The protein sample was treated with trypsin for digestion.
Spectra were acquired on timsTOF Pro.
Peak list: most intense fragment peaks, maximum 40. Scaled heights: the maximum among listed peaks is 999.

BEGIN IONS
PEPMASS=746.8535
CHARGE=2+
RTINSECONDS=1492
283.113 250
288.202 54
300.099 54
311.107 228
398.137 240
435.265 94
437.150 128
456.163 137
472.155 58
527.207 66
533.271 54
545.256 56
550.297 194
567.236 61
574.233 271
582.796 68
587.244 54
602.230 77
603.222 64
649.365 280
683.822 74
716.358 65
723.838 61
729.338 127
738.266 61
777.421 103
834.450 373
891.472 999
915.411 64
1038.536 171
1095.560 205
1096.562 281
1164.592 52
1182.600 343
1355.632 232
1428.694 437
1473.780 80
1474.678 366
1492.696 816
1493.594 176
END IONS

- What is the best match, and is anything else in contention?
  {"M(+15.99)YSGFGGQVDFIR": 0.99}

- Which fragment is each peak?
  a2 = 283.113, y2 = 288.202, b2 = 311.107, b3 = 398.137, y3 = 435.265, b4-H2O = 437.150, y4-NH3 = 533.271, y4 = 550.297, a5 = 574.233, y11-H2O++ = 582.796, b5 = 602.230, y5 = 649.365, y6 = 777.421, y7 = 834.450, y8 = 891.472, y9 = 1038.536, y10 = 1095.560, y11-H2O = 1164.592, y11 = 1182.600, p = 1492.696

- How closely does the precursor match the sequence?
  The mass error is +7.2 ppm, as the calculated m/z is 746.8481.

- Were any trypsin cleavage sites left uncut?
  None.

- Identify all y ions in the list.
  y2, y3, y4, y5, y6, y7, y8, y9, y10 and y11.